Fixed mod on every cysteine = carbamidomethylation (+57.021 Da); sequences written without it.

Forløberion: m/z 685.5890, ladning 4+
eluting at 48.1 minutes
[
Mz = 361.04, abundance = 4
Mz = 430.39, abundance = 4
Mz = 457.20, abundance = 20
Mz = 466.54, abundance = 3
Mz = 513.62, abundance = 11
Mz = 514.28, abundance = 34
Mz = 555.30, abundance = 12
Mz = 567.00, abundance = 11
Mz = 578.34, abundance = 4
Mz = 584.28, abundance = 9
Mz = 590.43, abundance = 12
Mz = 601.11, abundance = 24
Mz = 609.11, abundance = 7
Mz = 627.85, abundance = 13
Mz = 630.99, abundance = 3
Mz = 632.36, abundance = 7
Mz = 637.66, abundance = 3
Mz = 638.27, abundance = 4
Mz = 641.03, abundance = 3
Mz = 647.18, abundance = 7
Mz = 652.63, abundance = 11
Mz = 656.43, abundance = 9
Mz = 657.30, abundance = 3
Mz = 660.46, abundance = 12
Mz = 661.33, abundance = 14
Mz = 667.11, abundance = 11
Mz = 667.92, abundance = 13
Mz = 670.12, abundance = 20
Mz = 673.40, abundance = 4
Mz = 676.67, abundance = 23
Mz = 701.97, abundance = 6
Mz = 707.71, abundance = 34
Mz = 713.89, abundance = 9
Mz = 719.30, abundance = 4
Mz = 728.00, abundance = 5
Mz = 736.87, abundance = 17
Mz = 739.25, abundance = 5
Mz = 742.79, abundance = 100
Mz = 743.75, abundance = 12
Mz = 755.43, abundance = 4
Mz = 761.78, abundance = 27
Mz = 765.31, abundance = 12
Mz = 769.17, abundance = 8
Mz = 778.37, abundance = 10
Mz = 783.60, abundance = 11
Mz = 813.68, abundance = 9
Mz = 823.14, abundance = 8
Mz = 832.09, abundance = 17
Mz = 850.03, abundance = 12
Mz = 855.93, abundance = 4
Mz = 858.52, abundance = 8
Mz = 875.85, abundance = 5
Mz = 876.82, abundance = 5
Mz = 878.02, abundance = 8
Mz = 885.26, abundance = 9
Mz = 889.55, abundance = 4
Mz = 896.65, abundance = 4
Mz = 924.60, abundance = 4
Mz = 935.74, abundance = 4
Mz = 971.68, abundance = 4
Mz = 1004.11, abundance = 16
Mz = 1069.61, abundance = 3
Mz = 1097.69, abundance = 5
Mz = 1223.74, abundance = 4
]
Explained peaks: 457.20 = y5+ | 514.28 = y6+ | 601.11 = y7+ | 858.52 = y10+ | 971.68 = y11+ | 778.37 = b16++ | 813.68 = b17++ | 885.26 = b19++ | 590.43 = b19+++ | 832.09 = b28+++ | 765.31 = b17-H3PO4++ | 707.71 = b23-H2O+++ | 742.79 = b15++ or b24+++ | 761.78 = b25+++ or b26-H3PO4+++ | 661.33 = p-H3PO4++++
ID: GSQHS[Phospho]PTRPAAAAATAAAALGSLSGPGGAR (55%) or GSQHSPTRPAAAAAT[Phospho]AAAALGSLSGPGGAR (25%) or GS[Phospho]QHSPTRPAAAAATAAAALGSLSGPGGAR (15%) or GSQHSPT[Phospho]RPAAAAATAAAALGSLSGPGGAR (5%)
Protein: Glucocorticoid induced transcript 1 (Glcci1, E9QKK4) | Taxon: Mus musculus

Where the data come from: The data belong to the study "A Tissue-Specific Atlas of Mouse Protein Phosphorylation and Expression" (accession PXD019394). Material from Mus musculus was analysed. Sample conditions: run type: fraction series; material: testis; extract: phosphopeptides, SCX-IMAC enrichment; fraction: 12. Peptides were produced with trypsin as the protease. Instrument: LTQ Orbitrap (fragmentation by CID). Fragments were measured at unit resolution, so match them within 0.5 m/z.